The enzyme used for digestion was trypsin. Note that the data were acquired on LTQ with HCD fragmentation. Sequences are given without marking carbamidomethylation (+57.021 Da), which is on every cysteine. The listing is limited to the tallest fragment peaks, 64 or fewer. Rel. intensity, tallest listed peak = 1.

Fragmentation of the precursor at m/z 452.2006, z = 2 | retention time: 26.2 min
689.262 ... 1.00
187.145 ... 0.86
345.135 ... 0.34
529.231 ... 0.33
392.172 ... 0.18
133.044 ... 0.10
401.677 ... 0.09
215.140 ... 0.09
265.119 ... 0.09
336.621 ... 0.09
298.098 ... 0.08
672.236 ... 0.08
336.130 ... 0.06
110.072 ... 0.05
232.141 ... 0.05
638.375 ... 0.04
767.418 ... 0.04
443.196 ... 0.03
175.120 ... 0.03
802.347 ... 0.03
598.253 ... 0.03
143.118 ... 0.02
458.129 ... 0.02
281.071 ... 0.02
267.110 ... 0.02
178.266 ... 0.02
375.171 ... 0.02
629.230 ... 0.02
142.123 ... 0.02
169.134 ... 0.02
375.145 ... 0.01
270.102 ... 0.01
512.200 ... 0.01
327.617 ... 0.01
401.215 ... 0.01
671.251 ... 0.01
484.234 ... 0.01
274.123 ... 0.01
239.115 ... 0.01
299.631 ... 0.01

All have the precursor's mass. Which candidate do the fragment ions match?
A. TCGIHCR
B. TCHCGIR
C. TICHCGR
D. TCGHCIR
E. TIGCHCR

TICHCGR, candidate C. Matched b and y ions per candidate: 3 for A, 3 for B, 11 for C, 3 for D and 6 for E.

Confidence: 99%
Peak identities:
mz,ion
110.072,imm H
133.044,imm C(cam)
175.120,y1
187.145,a2
215.140,b2
232.141,y2
265.119,y4++
270.102,CH-CO internal
274.123,IC internal
298.098,CH internal
336.621,y5-NH3++
345.135,y5++
375.145,y3-NH3
375.171,b3
392.172,y3
401.677,y6++
443.196,prec-H2O++
458.129,CHC internal
512.200,y4-NH3
529.231,y4
672.236,y5-NH3
689.262,y5
802.347,y6